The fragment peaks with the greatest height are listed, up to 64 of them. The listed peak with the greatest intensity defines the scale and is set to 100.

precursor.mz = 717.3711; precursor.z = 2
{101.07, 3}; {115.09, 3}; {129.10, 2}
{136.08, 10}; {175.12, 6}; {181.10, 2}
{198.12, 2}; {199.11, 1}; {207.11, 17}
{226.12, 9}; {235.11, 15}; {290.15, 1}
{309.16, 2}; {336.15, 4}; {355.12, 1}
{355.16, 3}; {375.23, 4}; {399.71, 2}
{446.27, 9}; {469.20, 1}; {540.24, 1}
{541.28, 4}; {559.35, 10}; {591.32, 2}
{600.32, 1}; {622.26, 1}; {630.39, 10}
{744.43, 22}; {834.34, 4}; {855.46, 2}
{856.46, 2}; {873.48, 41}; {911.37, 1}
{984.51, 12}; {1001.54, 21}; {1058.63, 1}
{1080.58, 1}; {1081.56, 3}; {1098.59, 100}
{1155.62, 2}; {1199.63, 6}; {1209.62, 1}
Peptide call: AYTPQENALATVR
Reliability: high
Formula: C62H100N18O21
Calculated monoisotopic mass: 1432.7310 Da
Error: -2.4 ppm
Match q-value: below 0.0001
Organism: Schistosoma mansoni
Order not shown by the fragments: A1-Y2, T11-V12
Ions assigned:
101.07: Imm-Q
136.08: Imm-Y
175.12: y1
181.10: internal-TP-H2O
198.12: internal-PQ-CO
199.11: internal-TP
207.11: a2
226.12: internal-PQ
235.11: b2
336.15: b3
355.16: internal-PQE
375.23: y3
446.27: y4
469.20: internal-PQEN
540.24: internal-PQENA
541.28: y10-NH3++
559.35: y5
591.32: y11-H2O++
600.32: y11++
630.39: y6
744.43: y7
855.46: y8-H2O
856.46: y8-NH3
873.48: y8
984.51: y9-NH3
1001.54: y9
1080.58: y10-H2O
1081.56: y10-NH3
1098.59: y10
1199.63: y11

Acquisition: Organism(s): Schistosoma mansoni. Cleavage enzyme: trypsin. MS/MS acquired on Q Exactive HF.